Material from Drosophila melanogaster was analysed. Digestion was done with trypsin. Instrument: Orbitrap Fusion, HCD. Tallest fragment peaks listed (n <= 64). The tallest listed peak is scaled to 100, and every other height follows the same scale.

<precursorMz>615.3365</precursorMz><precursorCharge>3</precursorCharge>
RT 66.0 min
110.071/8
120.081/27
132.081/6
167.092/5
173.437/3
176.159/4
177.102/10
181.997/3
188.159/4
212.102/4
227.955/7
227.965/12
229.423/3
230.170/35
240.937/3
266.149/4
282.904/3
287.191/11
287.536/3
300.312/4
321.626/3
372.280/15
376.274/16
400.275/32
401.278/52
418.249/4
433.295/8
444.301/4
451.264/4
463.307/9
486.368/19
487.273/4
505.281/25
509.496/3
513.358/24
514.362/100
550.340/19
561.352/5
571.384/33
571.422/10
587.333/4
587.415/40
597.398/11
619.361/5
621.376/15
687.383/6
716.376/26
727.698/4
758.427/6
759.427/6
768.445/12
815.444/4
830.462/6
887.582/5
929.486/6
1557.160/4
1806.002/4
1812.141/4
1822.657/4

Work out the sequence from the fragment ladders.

Given a precursor m/z of 615.3365 and a charge of 3+, the neutral mass equals 1842.988 Da.

Reading from the C-terminal end, the y series starts at water plus a proton (19.018):
y1 376.274: +357.256 = K(+229.16)
y2 463.307: +87.033 = S
y3 550.340: +87.033 = S
y4 621.376: +71.036 = A
y5 768.445: +147.069 = F
Remainder from the last y ion to MH+: 1075.55 = an open gap

b series, read from the N-terminus, starting from a proton (1.007):
b2 418.249: +417.242 = possibly G + M, or S + T, after taking off the terminal +229.16
b3 505.281: +87.032 = S
b5 716.376: +211.095 = possibly N + P
b6 815.444: +99.068 = V
b7 929.486: +114.042 = N

Across the two ladders, b 929.486 to the complement of y 768.445: 147.07 = F

Together the steps give <gap 417.242>S<gap 211.095>VNFFASSK(+229.16), with each open stretch written as its mass.

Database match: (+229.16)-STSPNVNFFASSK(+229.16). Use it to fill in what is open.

Gap 417.242 -> (+229.16)-ST (417.243)
Gap 211.095 -> PN (211.096)
The peptide's calculated mass is 1842.988 Da.

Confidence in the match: 99%
Fragment assignments: imm. F = 120.081 | intact tag = 230.170 | y1 = 376.274 | b2 = 418.249 | y2 = 463.307 | b3-H2O = 487.273 | b3 = 505.281 | y3 = 550.340 | y4 = 621.376 | b5 = 716.376 | y5 = 768.445 | b6 = 815.444 | b7 = 929.486